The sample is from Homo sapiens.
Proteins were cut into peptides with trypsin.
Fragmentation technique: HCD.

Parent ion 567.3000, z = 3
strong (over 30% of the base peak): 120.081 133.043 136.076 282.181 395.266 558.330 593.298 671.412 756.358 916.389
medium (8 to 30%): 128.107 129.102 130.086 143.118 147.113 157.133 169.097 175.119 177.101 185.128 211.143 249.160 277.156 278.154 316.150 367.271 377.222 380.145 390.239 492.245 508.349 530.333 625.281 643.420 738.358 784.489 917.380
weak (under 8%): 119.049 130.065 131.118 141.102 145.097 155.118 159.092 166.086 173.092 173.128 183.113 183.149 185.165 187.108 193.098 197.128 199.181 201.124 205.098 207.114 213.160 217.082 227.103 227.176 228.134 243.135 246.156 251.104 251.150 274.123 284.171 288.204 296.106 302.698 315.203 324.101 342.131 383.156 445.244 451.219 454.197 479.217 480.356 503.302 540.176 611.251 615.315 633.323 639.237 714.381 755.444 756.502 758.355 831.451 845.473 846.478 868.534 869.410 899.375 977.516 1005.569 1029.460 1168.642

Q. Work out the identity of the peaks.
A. y1 +K (147.113), y2 +M (278.154), y3 +V (377.222), y4 +D (492.245), y5 +T (593.298), y6 +Y (756.358), y7 +C(+57.02) (916.389), y8 +L (1029.460), b2 +IP (211.143), b3 +A (282.181), b4 +I (395.266), b5 +L (508.349), b6 +Y (671.412), b7 +L (784.489), y1-H2O (129.102), y1-NH3 (130.086), y6-H2O (738.358), a2 (183.149), a4 (367.271), a5 (480.356), a6 (643.420), a7 (756.502), internal PA-CO (141.102), internal AI-CO (157.133), internal PA (169.097), internal AI (185.128), internal IL-CO (199.181), internal TD (217.082), internal IL (227.176), internal LY-CO (249.160), internal LC(+57.02) (274.123), internal LY (277.156), internal C(+57.02)Y-CO (296.106), internal TDV (316.150), internal C(+57.02)Y (324.101), internal YTD (380.145), internal ILY (390.239), internal YTDV (479.217), internal C(+57.02)YTD (540.176), internal PAILY (558.330), immonium C(cam) (133.043), immonium Y (136.076)

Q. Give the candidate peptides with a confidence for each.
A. IPAILYLC(+57.02)YTDVMK
How sure: very high